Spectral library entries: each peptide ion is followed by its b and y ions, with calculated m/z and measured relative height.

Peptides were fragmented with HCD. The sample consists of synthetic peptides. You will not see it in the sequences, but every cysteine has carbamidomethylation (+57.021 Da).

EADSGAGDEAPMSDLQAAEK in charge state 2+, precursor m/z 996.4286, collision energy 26
<peaks>
* 147.11=3 "y1"
* 276.16=5 "y2"
* 316.11=3 "b3"
* 347.19=8 "y3"
* 403.15=2 "b4"
* 418.23=13 "y4"
* 460.17=5 "b5"
* 531.20=11 "b6"
* 546.29=6 "y5"
* 588.23=6 "b7"
* 659.37=6 "y6"
* 703.25=11 "b8"
* 774.40=5 "y7"
* 795.36=5 "y16(2+)"
* 832.30=12 "b9"
* 838.88=7 "y17(2+)"
* 861.43=9 "y8"
* 896.39=4 "y18(2+)"
* 903.33=27 "b10"
* 992.47=4 "y9"
* 1089.52=100 "y10"
* 1131.43=2 "b12"
* 1160.56=29 "y11"
* 1289.60=10 "y12"
* 1404.63=6 "y13"
* 1461.65=17 "y14"
* 1532.69=3 "y15"
* 1589.71=3 "y16"
</peaks>

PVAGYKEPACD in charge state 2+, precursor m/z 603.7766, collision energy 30
<peaks>
* 134.04=5 "y1"
* 197.13=81 "b2"
* 268.17=29 "b3"
* 294.08=49 "y2"
* 325.19=7 "b4"
* 365.11=7 "y3"
* 421.72=6 "b8(2+)"
* 457.24=6 "b9(2+)"
* 462.17=56 "y4"
* 488.25=10 "b5"
* 537.26=15 "b10(2+)"
* 591.21=12 "y5"
* 616.35=4 "b6"
* 719.30=12 "y6"
* 745.39=11 "b7"
* 882.37=9 "y7"
* 913.48=20 "b9"
* 939.39=25 "y8"
* 1010.42=100 "y9"
* 1109.49=18 "y10"
</peaks>

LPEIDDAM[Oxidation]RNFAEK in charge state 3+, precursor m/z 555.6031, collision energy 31
<peaks>
* 147.11=24 "y1"
* 211.14=16 "b2"
* 276.16=12 "y2"
* 340.19=14 "b3"
* 347.19=8 "y3"
* 491.74=22 "y8(2+)"
* 549.26=16 "y9(2+)"
* 606.77=28 "y10(2+)"
* 608.30=2 "y5"
* 663.31=80 "y11(2+)"
* 727.83=100 "y12(2+)"
* 776.36=76 "y13(2+)"
* 982.48=4 "y8"
* 1097.50=2 "y9"
* 1212.53=6 "y10"
</peaks>

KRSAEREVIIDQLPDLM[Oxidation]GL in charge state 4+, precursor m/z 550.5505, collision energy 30
<peaks>
* 132.10=7 "y1"
* 189.12=10 "y2"
* 336.16=5 "y3"
* 433.25=8 "b11(3+)"
* 449.24=2 "y4"
* 475.93=7 "b12(3+)"
* 478.77=1 "b8(2+)"
* 535.31=10 "b9(2+)"
* 584.32=1 "b15(3+)"
* 591.85=12 "b10(2+)"
* 649.36=37 "b11(2+)"
* 661.32=37 "y6"
* 671.03=1 "b17(3+)"
* 713.39=100 "b12(2+)"
* 769.94=25 "b13(2+)"
* 774.41=4 "y7"
* 875.98=10 "b15(2+)"
* 932.52=4 "b16(2+)"
</peaks>

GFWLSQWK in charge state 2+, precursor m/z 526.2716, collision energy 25
<peaks>
* 147.11=7 "y1"
* 205.10=35 "b2"
* 333.19=14 "y2"
* 391.18=49 "b3"
* 424.23=80 "y6(2+)"
* 461.25=7 "y3"
* 497.76=4 "y7(2+)"
* 504.26=8 "b4"
* 548.28=100 "y4"
* 591.29=2 "b5"
* 661.37=91 "y5"
* 719.35=1 "b6"
* 847.45=99 "y6"
* 905.43=1 "b7"
</peaks>

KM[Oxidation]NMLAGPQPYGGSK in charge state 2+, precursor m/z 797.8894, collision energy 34
<peaks>
* 147.11=8 "y1"
* 234.14=9 "y2"
* 276.14=8 "b2"
* 291.17=10 "y3"
* 348.19=31 "y4"
* 430.21=2 "b8(2+)"
* 511.25=10 "y5"
* 521.22=3 "b4"
* 608.30=100 "y6"
* 634.31=7 "b5"
* 705.34=12 "b6"
* 736.36=2 "y7"
* 762.36=9 "b7"
* 833.42=27 "y8"
* 890.44=67 "y9"
* 961.47=66 "y10"
* 987.48=12 "b9"
* 1074.56=29 "y11"
* 1205.60=9 "y12"
* 1247.59=2 "b11"
* 1319.64=15 "y13"
* 1466.68=2 "y14"
</peaks>

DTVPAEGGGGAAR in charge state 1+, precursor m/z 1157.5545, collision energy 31
<peaks>
* 175.12=18 "y1"
* 246.16=3 "y2"
* 317.19=1 "y3"
* 374.21=2 "y4"
* 431.24=3 "y5"
* 488.26=3 "y6"
* 545.28=43 "y7"
* 674.32=2 "y8"
* 841.37=1 "b10"
* 842.41=13 "y10"
* 912.41=1 "b11"
* 941.48=4 "y11"
* 983.44=1 "b12"
* 1042.53=100 "y12"
</peaks>

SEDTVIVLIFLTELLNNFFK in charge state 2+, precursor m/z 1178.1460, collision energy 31
<peaks>
* 147.11=8 "y1"
* 217.08=30 "b2"
* 294.18=35 "y2"
* 332.11=30 "b3"
* 433.16=38 "b4"
* 441.25=27 "y3"
* 532.22=75 "b5"
* 555.29=45 "y4"
* 645.31=73 "b6"
* 669.34=85 "y5"
* 744.38=77 "b7"
* 782.42=58 "y6"
* 857.46=60 "b8"
* 895.50=52 "y7"
* 970.55=43 "b9"
* 1024.55=45 "y8"
* 1117.61=15 "b10"
* 1125.59=85 "y9"
* 1238.68=58 "y10"
* 1385.75=100 "y11"
* 1498.83=38 "y12"
* 1611.91=38 "y13"
</peaks>

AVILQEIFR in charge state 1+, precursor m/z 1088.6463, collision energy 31
<peaks>
* 171.11=14 "b2"
* 175.12=72 "y1"
* 284.20=78 "b3"
* 322.19=19 "y2"
* 397.28=28 "b4"
* 435.27=65 "y3"
* 525.34=14 "b5"
* 654.38=100 "b6"
* 767.47=23 "b7"
* 805.46=12 "y6"
</peaks>

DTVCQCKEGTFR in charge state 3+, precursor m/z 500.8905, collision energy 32
<peaks>
* 175.12=9 "y1"
* 217.08=19 "b2"
* 322.19=4 "y2"
* 369.20=4 "y6(2+)"
* 423.24=3 "y3"
* 449.22=7 "y7(2+)"
* 480.26=28 "y4"
* 513.25=6 "y8(2+)"
* 593.26=100 "y9(2+)"
* 609.30=29 "y5"
* 642.79=49 "y10(2+)"
* 693.32=1 "y11(2+)"
* 737.39=12 "y6"
* 897.42=20 "y7"
* 1025.48=8 "y8"
* 1185.51=1 "y9"
</peaks>